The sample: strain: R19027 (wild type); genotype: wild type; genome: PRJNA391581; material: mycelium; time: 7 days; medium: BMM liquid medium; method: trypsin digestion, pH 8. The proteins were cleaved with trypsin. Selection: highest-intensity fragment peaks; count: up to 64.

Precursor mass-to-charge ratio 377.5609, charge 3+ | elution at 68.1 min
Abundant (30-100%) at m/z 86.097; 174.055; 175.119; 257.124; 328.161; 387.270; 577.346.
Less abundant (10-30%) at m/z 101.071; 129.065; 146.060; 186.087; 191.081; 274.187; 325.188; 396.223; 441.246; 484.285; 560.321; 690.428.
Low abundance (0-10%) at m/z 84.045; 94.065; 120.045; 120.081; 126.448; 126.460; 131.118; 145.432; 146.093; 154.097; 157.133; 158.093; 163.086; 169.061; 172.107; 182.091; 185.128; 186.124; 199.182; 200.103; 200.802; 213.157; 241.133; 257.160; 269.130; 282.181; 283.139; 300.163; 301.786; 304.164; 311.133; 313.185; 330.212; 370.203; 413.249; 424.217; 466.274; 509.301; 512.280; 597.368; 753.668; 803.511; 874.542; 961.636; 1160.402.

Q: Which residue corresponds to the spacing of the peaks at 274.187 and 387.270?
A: Peak-to-peak difference 113.083; matches leucine or isoleucine (L/I), residue mass 113.084.

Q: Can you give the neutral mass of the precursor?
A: 1129.661 Da, from (m/z − 1.00728) × 3.

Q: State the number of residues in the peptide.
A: A total of 10 residues.

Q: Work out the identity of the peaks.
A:
  84.045 immonium Q-NH3
  86.097 immonium L/I
  101.071 a2
  129.065 b2
  157.133 int. AL-CO
  158.093 y1-NH3
  172.107 int. QA-CO
  175.119 y1
  185.128 int. AL
  186.087 int. GQ
  200.103 int. QA
  213.157 int. LV
  257.124 b3
  257.160 y2-NH3
  274.187 y2
  304.164 int. LW(kyn)
  311.133 b4-NH3
  313.185 int. QAL
  328.161 b4
  387.270 y3
  413.249 a5
  424.217 b5-NH3
  441.246 b5
  560.321 y4-NH3
  577.346 y4
  690.428 y5
  803.511 y6
  874.542 y7

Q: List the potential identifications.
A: AGQALLW(kyn)LVR
Estimated probability: 90%
Lower-ranked matches: none close

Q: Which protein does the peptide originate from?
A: Glycolipid transfer protein domain-containing protein (SMACR_01205, A0A8S8ZVZ2), residues 100 to 109.

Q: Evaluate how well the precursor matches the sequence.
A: The error is +0.1 ppm relative to the theoretical m/z of 377.5609.